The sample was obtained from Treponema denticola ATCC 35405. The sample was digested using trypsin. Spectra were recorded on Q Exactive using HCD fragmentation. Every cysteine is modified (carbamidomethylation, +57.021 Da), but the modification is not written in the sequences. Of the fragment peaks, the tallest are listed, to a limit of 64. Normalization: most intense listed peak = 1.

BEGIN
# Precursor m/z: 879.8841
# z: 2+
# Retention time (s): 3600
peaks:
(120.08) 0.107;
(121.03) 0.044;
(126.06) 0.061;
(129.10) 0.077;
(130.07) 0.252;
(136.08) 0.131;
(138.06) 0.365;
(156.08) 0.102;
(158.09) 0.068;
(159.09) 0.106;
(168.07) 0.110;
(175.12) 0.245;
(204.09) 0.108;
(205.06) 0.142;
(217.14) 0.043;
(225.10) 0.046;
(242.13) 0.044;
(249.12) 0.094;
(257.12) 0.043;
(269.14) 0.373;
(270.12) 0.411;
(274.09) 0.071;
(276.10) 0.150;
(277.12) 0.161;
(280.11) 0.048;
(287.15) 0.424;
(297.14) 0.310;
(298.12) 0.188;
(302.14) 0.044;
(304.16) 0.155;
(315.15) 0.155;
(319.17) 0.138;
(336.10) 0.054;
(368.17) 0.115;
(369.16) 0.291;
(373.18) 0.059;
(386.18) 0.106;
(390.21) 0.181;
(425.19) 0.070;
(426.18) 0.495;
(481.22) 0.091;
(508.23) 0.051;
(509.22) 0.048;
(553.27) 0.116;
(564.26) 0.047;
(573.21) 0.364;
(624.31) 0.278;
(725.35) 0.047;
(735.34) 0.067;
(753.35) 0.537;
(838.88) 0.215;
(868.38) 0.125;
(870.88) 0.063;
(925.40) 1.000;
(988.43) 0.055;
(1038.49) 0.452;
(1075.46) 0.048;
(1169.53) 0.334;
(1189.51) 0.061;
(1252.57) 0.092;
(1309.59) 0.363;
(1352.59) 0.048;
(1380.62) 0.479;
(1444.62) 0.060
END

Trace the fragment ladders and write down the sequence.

Precursor m/z 879.8841, charge 2+, neutral mass 1757.754 Da.

y ions in order from the C-terminus, measured from water plus a proton (19.018):
y1 175.12: +156.10 = R
y3 319.17: +144.05 = a gap that may be G + S (this step gives no order)
y4 390.21: +71.04 = A
y5 553.27: +163.06 = Y
y6 624.31: +71.04 = A
y7 753.35: +129.04 = E
y8 868.38: +115.03 = D
y9 925.40: +57.02 = G
y10 1038.49: +113.09 = L/I
y11 1169.53: +131.04 = M
y 1444.62: +275.09 = a gap that may be M(+15.99) + Q (this step gives no order)
Step from the last y ion to MH+: 314.14 = a gap that may be Q + W (this step gives no order)

The b ions, taken from the N-terminus, build up from a proton (1.007):
b2 315.15: +314.14 = a gap that may be Q + W (this step gives no order)
b3 386.18: +71.03 = A

Given the precursor mass, the b ion at 386.18 and the y ion at 1169.53 break bonds that are 204.06 apart: a gap that may be G + M(+15.99) (this step gives no order)

So far the sequence reads [314.14 Da]A[204.06 Da]MLGDEAYA[144.05 Da]R, with masses in place of the unread parts. L = Leu or Ile.

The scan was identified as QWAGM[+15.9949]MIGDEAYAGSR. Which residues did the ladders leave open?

QW accounts for the 314.14 gap (calc. 314.138).
GM[+15.9949] accounts for the 204.06 gap (calc. 204.057).
GS accounts for the 144.05 gap (calc. 144.053).
Its calculated mass is 1757.750 Da, and the precursor gives 1757.754.

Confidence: 99%
Assignments: 925.40 is y9 | 753.35 is y7 | 426.18 is b4-NH3 | 1380.62 is y14-CH4SO | 1038.49 is y10 | 287.15 is a2 | 573.21 is b5-NH3 | 1309.59 is y13-CH4SO | 1169.53 is y11 | 297.14 is b2-H2O | 369.16 is b3-NH3 | 624.31 is y6 | 175.12 is y1 | 298.12 is b2-NH3 | 390.21 is y4 | 315.15 is b2 | 276.10 is internal AGM[+15.9949] | 205.06 is internal GM[+15.9949] | 319.17 is y3 | 136.08 is immonium Y | 868.38 is y8 | 553.27 is y5 | 368.17 is b3-H2O | 159.09 is immonium W | 386.18 is b3 | 1252.57 is y12-CH4SO | 425.19 is b4-H2O | 158.09 is y1-NH3 | 735.34 is y7-H2O | 870.88 is precursor-H2O++ | 1444.62 is y14 | 373.18 is y4-NH3 | 302.14 is y3-NH3